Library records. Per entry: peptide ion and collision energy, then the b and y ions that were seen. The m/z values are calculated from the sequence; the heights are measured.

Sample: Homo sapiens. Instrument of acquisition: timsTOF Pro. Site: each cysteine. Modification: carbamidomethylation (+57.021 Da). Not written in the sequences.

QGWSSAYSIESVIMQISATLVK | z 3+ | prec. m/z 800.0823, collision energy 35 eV
[460.31, 46] y4+
[495.79, 100] y9++
[531.35, 59] y5+
[601.86, 78] y11++
[617.27, 44] b6+
[618.38, 75] y6+
[731.47, 47] y7+
[780.33, 6] b7+
[859.52, 77] y8+
[867.36, 30] b8+
[980.45, 75] b9+
[990.57, 36] y9+
[1103.65, 13] y10+
[1196.52, 76] b11+

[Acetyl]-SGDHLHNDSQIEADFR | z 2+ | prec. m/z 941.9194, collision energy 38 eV
[322.19, 100] y2+
[439.16, 41] b4+
[637.29, 31] y5+
[689.30, 42] b6+
[965.47, 34] y8+

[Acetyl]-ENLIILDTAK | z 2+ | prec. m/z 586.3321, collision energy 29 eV
[286.10, 56] b2+
[399.19, 95] b3+
[512.27, 33] b4+
[547.31, 48] y5+
[625.36, 45] b5+
[660.39, 72] y6+
[773.48, 45] y7+
[886.56, 100] y8+

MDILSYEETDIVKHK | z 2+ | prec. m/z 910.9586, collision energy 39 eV
[723.34, 55] b6+
[840.49, 100] y7+
[852.38, 94] b7+
[969.54, 73] y8+
[981.42, 16] b8+
[1082.47, 39] b9+

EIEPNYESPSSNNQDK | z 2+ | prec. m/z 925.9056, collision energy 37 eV
[243.13, 100] b2+
[504.24, 59] y4+
[705.32, 77] y6+
[746.34, 62] b6+
[875.38, 34] b7+
[889.40, 34] y8+
[976.43, 60] y9+
[1105.48, 35] y10+

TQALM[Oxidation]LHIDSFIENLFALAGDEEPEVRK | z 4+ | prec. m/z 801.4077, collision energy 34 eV
[230.11, 77] b2+
[314.69, 17] y5++
[462.75, 93] b8++
[529.76, 38] y9++
[531.32, 51] y4+
[561.27, 36] b5+
[621.82, 74] y11++
[628.38, 49] y5+
[657.34, 55] y12++
[693.86, 73] b12++
[730.87, 98] y13++
[757.42, 6] y6+
[758.38, 100] b13++
[815.40, 72] b14++
[871.94, 34] b15++
[886.46, 49] y7+
[908.96, 56] y16++
[924.50, 47] b8+
[1037.54, 61] b18++
[1039.52, 13] b9+
[1058.51, 33] y9+
[1129.55, 16] y10+
[1313.67, 44] y12+

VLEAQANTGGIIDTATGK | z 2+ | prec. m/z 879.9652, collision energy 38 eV
[413.24, 39] b4+
[541.30, 32] b5+
[592.29, 100] y6+
[612.34, 64] b6+
[705.38, 43] y7+
[875.48, 6] y9+
[932.50, 27] y10+
[1033.55, 51] y11+
[1054.55, 44] b11+
[1147.60, 31] y12+
[1167.64, 20] b12+